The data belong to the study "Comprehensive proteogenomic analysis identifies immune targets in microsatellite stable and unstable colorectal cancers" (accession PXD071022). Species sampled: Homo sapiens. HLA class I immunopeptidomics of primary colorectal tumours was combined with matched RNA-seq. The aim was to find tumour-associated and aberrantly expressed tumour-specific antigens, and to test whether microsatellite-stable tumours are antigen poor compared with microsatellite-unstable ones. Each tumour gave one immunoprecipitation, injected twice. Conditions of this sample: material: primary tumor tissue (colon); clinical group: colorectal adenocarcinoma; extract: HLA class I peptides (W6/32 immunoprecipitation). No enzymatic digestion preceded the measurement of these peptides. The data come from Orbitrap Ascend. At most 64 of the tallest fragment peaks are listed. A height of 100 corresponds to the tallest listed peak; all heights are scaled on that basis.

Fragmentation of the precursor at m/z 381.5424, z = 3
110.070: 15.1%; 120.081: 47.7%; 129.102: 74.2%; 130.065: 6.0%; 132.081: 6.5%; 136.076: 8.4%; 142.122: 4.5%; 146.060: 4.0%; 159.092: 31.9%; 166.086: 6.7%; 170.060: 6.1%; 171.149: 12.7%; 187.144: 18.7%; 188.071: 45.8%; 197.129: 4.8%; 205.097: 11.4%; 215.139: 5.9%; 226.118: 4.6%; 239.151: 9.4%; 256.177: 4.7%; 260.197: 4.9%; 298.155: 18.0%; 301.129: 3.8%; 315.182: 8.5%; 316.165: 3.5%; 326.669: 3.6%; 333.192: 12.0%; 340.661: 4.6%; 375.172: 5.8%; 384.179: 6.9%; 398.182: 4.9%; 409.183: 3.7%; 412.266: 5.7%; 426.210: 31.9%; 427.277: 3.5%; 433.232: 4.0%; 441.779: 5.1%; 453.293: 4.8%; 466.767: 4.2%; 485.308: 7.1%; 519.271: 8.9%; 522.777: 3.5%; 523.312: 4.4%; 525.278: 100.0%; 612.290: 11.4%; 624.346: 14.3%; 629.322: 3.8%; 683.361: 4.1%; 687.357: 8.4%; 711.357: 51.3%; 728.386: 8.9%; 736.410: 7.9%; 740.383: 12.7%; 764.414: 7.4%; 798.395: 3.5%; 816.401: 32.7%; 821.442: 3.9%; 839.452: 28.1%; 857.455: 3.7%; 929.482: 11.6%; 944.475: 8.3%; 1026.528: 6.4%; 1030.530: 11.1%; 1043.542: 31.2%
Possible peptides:
1) VVRGPDWKW, probability 0.99
Elemental formula: C55H79N15O12
Calculated mass: 1141.6033 Da
Intensity explained: 17%
Bonds covered: 6 of 8
Protein match: E3 ubiquitin-protein ligase MIB1 (MIB1, Q86YT6)
Position in protein: 18-26
Precursor neutral mass: 1141.605 Da
What each peak is:
110.070: 15.1% <none>; 120.081: 47.7% <none>; 129.102: 74.2% <none>; 130.065: 6.0% <none>; 132.081: 6.5% <none>; 136.076: 8.4% <none>; 142.122: 4.5% <none>; 146.060: 4.0% <none>; 159.092: 31.9% <W immonium>; 166.086: 6.7% <none>; 170.060: 6.1% <none>; 171.149: 12.7% <a2>; 187.144: 18.7% <none>; 188.071: 45.8% <none>; 197.129: 4.8% <none>; 205.097: 11.4% <y1>; 215.139: 5.9% <none>; 226.118: 4.6% <none>; 239.151: 9.4% <none>; 256.177: 4.7% <none>; 260.197: 4.9% <none>; 298.155: 18.0% <none>; 301.129: 3.8% <none>; 315.182: 8.5% <y2-H2O>; 316.165: 3.5% <y2-NH3>; 326.669: 3.6% <none>; 333.192: 12.0% <y2>; 340.661: 4.6% <none>; 375.172: 5.8% <none>; 384.179: 6.9% <none>; 398.182: 4.9% <none>; 409.183: 3.7% <none>; 412.266: 5.7% <b4>; 426.210: 31.9% <none>; 427.277: 3.5% <none>; 433.232: 4.0% <none>; 441.779: 5.1% <none>; 453.293: 4.8% <none>; 466.767: 4.2% <none>; 485.308: 7.1% <none>; 519.271: 8.9% <y3>; 522.777: 3.5% <none>; 523.312: 4.4% <none>; 525.278: 100.0% <none>; 612.290: 11.4% <none>; 624.346: 14.3% <b6>; 629.322: 3.8% <none>; 683.361: 4.1% <none>; 687.357: 8.4% <none>; 711.357: 51.3% <none>; 728.386: 8.9% <none>; 736.410: 7.9% <none>; 740.383: 12.7% <none>; 764.414: 7.4% <none>; 798.395: 3.5% <none>; 816.401: 32.7% <none>; 821.442: 3.9% <none>; 839.452: 28.1% <none>; 857.455: 3.7% <none>; 929.482: 11.6% <none>; 944.475: 8.3% <y7>; 1026.528: 6.4% <none>; 1030.530: 11.1% <none>; 1043.542: 31.2% <y8>